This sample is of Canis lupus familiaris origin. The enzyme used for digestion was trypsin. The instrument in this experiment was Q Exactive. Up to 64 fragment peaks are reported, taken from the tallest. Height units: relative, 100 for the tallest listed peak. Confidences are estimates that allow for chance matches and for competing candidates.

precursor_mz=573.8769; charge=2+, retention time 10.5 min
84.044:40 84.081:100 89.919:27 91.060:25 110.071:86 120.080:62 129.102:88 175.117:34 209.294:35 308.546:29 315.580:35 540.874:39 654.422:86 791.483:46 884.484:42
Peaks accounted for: 175.12 [y1 +R], 654.42 [y6], 791.48 [y7 +H], 84.08 [imm K-NH3], 110.07 [imm H]
Leading candidate: KKVHPAVVIR - very likely
Monoisotopic mass: 1145.7397 Da
Error: -0.4 ppm
Matched intensity: 45%
Cleavages seen: 3 of 9
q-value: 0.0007
Measured neutral mass: 1145.739 Da